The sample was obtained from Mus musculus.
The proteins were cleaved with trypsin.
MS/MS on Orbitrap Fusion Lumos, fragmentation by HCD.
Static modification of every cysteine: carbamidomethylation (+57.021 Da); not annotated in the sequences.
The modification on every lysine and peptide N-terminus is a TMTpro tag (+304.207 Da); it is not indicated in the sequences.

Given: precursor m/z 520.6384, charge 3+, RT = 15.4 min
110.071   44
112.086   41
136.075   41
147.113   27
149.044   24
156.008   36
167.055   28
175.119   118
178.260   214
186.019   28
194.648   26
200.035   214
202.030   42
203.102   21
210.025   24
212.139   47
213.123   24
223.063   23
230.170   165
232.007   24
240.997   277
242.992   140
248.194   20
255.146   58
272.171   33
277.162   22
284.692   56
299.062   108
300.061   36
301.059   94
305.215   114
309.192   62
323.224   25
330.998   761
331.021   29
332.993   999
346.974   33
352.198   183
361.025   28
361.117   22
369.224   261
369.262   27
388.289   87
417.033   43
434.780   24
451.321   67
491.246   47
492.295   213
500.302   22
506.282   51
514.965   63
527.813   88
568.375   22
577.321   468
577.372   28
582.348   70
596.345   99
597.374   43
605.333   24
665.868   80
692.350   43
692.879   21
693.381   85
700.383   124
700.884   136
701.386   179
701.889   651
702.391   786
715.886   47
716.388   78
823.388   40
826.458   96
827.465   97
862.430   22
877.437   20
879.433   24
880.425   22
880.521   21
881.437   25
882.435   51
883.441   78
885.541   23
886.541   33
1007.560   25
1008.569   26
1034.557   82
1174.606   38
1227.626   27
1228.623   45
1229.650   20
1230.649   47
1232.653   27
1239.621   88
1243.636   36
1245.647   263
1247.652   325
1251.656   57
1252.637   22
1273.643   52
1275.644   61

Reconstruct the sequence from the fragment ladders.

For the precursor at m/z 520.6384 in charge state 3+, the neutral mass is 1558.893 Da.

The y ions, taken from the C-terminus, build up from water plus a proton (19.018):
y1 175.119: +156.101 = R
y2 272.171: +97.052 = P
y3 369.224: +97.053 = P
y4 506.282: +137.058 = H
y5 577.321: +71.039 = A
y6 692.350: +115.029 = D
y7 823.388: +131.038 = M
Gap from the last y ion to MH+: 736.51 = K(+304.21) with the terminal +304.21

The peptide assignment is KMDAHPPR, for which the calculated mass is 1558.890 Da.

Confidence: 0.99
Ions assigned:
  110.071 imm. H
  112.086 imm. R-17
  175.119 y1
  255.146 y2-17
  272.171 y2
  305.215 cleaved tag
  352.198 y3-17
  369.224 y3
  369.262 b1(2+)
  434.780 b2(2+)
  492.295 b3(2+)
  506.282 y4
  514.965 precursor-17(3+)
  527.813 b4(2+)
  577.321 y5
  596.345 b5(2+)
  692.350 y6
  823.388 y7